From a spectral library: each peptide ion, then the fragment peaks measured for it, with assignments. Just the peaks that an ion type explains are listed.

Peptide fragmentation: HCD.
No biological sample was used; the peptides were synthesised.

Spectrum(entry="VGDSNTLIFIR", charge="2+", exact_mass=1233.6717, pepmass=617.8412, peaks=[(120.080,100,"imm F"),(129.102,82,"a2"),(157.096,24,"b2"),(175.119,62,"y1"),(187.144,85,"int(TL-CO)"),(215.138,72,"int(TL)"),(261.157,15,"int(IF)"),(272.124,16,"b3"),(288.202,25,"y2"),(418.242,16,"y3-NH3"),(435.268,73,"y3"),(548.354,97,"y4"),(661.437,80,"y5"),(762.486,75,"y6"),(876.529,29,"y7"),(946.544,15,"y8-NH3"),(1117.591,14,"y10-H2O"),(1118.589,24,"y10-NH3"),(1135.605,71,"y10")])
Confidence: 0.99

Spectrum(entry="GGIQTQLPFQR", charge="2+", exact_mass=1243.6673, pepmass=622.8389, peaks=[(101.071,3,"imm Q"),(120.080,3,"imm F"),(175.118,9,"y1"),(200.139,4,"a3"),(212.102,6,"int(QT-H2O)"),(228.133,14,"b3"),(230.112,5,"int(QT)"),(242.149,8,"int(IQ)"),(286.150,2,"y2-NH3"),(303.176,4,"y2"),(328.195,1,"a4"),(340.161,3,"int(QTQ-H2O)"),(343.197,2,"int(IQT)"),(356.191,5,"b4"),(358.170,2,"int(QTQ)"),(373.187,2,"int(PFQ)"),(439.229,5,"b5-H2O"),(450.244,4,"y3"),(457.238,5,"b5"),(500.271,19,"y8-H2O++"),(530.270,8,"y4-NH3"),(547.296,100,"y4"),(556.818,2,"y9-H2O++"),(567.286,4,"b6-H2O"),(568.274,3,"b6-NH3"),(585.299,2,"b6"),(613.836,2,"precursor-H2O++"),(643.354,2,"y5-NH3"),(660.380,36,"y5"),(680.371,4,"b7-H2O"),(698.380,3,"b7"),(771.415,5,"y6-NH3"),(788.438,29,"y6"),(871.471,2,"y7-H2O"),(872.462,2,"y7-NH3"),(889.486,58,"y7"),(999.534,5,"y8-H2O"),(1000.518,10,"y8-NH3"),(1017.543,19,"y8")])
Confidence: 0.99